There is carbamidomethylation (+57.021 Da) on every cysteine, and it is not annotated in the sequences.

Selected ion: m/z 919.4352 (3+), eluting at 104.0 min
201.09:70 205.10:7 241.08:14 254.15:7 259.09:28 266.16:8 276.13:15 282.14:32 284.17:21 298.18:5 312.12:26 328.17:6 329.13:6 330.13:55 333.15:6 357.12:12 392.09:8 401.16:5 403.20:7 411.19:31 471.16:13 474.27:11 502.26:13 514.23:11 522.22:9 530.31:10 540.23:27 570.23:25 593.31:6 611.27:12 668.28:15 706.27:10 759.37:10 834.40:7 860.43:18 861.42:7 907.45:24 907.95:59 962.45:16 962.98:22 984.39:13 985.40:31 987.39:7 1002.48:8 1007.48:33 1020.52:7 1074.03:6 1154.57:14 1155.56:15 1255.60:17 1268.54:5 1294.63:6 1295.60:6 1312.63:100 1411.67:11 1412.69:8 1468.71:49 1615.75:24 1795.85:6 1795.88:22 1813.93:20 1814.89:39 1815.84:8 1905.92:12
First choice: (pyro)-QVAEEAGFQPTFGVGTFFTNDFVHK
Certainty: very strong
Next best: none
Precursor error: -2.9 ppm
Matched intensity: 64%
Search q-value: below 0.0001
Source protein: nicotinate phosphoribosyltransferase (SMACR_01330, A0A8S8ZW58)
Species: Sordaria macrospora
Neutral mass: 2755.284 Da
Peak labels: {"internal AE": 201.09, "internal GF": 205.10, "internal EE-18": 241.08, "a3": 254.15, "internal EE": 259.09, "y2-18": 266.16, "internal FQ": 276.13, "b3": 282.14, "y2": 284.17, "internal AEE-18": 312.12, "internal AEE": 330.13, "internal GFQ": 333.15, "internal AEEA": 401.16, "internal PTFG": 403.20, "b4": 411.19, "internal PTFGV": 502.26, "b5-18": 522.22, "y4": 530.31, "b5": 540.23, "b6": 611.27, "b7": 668.28, "y6": 759.37, "y7": 860.43, "y16^2": 907.45, "y17-17^2": 962.98, "y8": 1007.48, "y9": 1154.57, "y10": 1255.60, "y11-18": 1294.63, "y11-17": 1295.60, "y11": 1312.63, "y13": 1468.71, "y16-18": 1795.88}

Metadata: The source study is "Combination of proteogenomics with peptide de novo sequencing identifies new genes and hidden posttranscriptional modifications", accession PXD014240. The biological source of the sample is Sordaria macrospora. The digestion used trypsin.